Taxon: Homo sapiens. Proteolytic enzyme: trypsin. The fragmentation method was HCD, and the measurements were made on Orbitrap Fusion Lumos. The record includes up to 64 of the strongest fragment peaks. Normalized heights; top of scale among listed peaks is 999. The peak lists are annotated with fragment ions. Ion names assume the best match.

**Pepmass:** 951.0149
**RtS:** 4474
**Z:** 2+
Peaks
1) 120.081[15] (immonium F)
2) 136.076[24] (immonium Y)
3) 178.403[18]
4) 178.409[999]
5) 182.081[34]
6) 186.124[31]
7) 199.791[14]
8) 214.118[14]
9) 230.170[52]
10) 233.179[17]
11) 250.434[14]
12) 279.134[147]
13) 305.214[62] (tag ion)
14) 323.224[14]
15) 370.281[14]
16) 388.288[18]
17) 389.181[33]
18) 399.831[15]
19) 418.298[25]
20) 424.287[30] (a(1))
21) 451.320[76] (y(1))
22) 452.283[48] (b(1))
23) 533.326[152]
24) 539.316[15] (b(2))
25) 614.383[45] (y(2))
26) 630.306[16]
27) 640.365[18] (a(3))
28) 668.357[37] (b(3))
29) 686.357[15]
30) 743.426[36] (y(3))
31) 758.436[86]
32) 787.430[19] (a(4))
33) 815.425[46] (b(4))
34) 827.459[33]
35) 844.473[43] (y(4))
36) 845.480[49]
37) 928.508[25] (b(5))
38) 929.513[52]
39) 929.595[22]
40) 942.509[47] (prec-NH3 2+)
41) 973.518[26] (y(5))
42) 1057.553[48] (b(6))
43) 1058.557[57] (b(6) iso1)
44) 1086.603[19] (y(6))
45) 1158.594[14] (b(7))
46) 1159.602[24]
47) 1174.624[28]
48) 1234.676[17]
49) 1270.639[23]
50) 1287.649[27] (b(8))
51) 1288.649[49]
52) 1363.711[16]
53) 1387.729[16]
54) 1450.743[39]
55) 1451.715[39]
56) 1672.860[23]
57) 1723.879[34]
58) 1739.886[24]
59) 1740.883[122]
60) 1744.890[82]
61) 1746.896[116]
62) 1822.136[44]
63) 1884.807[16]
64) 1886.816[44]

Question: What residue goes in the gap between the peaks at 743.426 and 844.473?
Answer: For a gap of 101.047, the match is threonine (T), with residue mass 101.048.

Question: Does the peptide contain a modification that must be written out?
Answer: Yes, this peptide has a TMTpro tag on the N-terminus, deamidation on Q3 and a TMTpro tag on K10.

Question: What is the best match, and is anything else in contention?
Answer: [TMTpro]-FSQ[Deamidated]FLETEYK[TMTpro] - 99%

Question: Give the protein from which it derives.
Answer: Glycogen phosphorylase, liver form (PYGL, P06737), residues 546 to 555.

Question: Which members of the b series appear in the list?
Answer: b1, b2, b3, b4, b5, b6, b7 and b8.